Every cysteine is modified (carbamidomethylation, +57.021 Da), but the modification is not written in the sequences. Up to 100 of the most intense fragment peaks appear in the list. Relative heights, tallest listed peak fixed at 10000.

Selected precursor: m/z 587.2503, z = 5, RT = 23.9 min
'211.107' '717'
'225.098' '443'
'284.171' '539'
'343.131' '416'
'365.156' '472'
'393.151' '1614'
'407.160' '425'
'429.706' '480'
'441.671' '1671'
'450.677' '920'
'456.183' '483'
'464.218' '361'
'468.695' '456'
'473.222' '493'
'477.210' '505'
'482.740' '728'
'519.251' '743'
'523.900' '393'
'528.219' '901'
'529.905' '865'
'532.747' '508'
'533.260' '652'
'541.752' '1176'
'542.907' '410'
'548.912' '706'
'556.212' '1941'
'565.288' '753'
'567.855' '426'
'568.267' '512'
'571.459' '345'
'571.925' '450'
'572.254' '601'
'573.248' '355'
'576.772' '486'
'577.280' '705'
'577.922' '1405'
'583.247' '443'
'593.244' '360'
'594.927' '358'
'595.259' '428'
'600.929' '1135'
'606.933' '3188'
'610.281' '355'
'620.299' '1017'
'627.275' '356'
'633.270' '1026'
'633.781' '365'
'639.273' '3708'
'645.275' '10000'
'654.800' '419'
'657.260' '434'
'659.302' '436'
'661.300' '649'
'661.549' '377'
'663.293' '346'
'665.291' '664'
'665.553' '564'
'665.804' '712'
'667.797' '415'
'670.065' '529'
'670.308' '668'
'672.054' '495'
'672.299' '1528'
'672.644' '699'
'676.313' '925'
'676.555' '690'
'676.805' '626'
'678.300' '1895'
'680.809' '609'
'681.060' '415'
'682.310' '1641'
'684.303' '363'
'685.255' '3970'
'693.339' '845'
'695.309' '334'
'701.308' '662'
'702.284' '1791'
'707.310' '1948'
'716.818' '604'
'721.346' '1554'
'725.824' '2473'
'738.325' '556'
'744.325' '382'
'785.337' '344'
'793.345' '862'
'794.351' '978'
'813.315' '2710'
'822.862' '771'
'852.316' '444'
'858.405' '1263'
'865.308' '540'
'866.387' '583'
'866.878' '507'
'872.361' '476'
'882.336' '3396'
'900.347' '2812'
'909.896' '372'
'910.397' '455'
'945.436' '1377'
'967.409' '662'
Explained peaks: {"519.251": "y4", "620.299": "y5 +T", "721.346": "y6 +T", "858.405": "y7 +H", "429.706": "y7^2", "945.436": "y8 +S", "473.222": "y8^2", "541.752": "y9^2 +H", "610.281": "y10^2 +H", "682.310": "y12^2 +GS", "725.824": "y13^2 +S", "794.351": "y14^2 +H", "529.905": "y14^3", "822.862": "y15^2 +G", "548.912": "y15^3", "866.387": "y16^2 +S", "577.922": "y16^3", "909.896": "y17^2 +S", "606.933": "y17^3", "967.409": "y18^2 +D", "645.275": "y18^3", "678.300": "y19^3 +V", "707.310": "y20^3 +S", "393.151": "b4", "556.212": "b5 +Y", "685.255": "b6 +E", "343.131": "b6^2", "813.315": "b7 +Q", "407.160": "b7^2", "900.347": "b8 +S", "450.677": "b8^2", "464.218": "y8-H2O^2", "532.747": "y9-H2O^2", "716.818": "y13-H2O^2", "882.336": "b8-H2O", "441.671": "b8-H2O^2", "365.156": "a4", "528.219": "a5", "657.260": "a6", "225.098": "internal-SH", "910.397": "y17^2 isotope"}
Interpretation: (pyro)-QGSHYEQSVDSSGHSGSHHSHTTSQER, 0.99
Calculated mass: 2931.2153 Da
Explained intensity: 61%
Protein: Filaggrin (FLG, P20930)
Order not fixed by the main ion series: Q1-H4, G16-S17, S24-R27

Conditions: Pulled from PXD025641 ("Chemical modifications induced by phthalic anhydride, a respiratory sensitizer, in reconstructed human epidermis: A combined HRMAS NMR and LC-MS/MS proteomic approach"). The biological source of the sample is Homo sapiens. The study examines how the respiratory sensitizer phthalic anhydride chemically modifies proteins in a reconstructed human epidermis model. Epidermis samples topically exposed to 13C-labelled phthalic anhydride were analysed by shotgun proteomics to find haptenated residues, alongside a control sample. Sample details: material: reconstructed human epidermis. Protein digestion was performed with trypsin. Analysis was carried out on Q Exactive HF.